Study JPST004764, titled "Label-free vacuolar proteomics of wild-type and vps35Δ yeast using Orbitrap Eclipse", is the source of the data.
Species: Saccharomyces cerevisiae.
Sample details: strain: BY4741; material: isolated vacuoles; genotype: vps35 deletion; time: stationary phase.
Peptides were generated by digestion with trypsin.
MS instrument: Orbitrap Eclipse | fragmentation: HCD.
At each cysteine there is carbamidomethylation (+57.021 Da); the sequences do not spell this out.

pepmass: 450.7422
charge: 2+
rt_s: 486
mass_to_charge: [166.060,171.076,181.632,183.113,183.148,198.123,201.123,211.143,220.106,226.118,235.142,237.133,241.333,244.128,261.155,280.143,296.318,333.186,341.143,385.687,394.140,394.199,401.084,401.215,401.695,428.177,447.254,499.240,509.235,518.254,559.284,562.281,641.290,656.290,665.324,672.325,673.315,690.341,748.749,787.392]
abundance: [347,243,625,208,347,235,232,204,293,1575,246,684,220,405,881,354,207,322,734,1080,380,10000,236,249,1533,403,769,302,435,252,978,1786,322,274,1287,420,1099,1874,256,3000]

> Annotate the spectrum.
  261.155 y2 +NK
  447.254 y4 +SV
  562.281 y5 +D
  690.341 y6 +Q
  787.392 y7 +P
  394.199 y7++
  211.143 b2 +IP
  244.128 y2-NH3
  672.325 y6-H2O
  673.315 y6-NH3
  385.687 y7-NH3++
  183.148 a2
  198.123 int. PQ-CO
  226.118 int. PQ
  341.143 int. PQD
  428.177 int. PQDS
  641.290 int. PQDSVN

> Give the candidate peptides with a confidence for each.
IPQDSVNK, 99%

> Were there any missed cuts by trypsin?
No missed cleavages.

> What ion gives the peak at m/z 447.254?
The ion y4 gives the peak at m/z 447.254; it corresponds to the last 4 residues (SVNK), charge 1+.

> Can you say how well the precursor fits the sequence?
The calculated value is m/z 450.7429, and the resulting error is -1.6 ppm.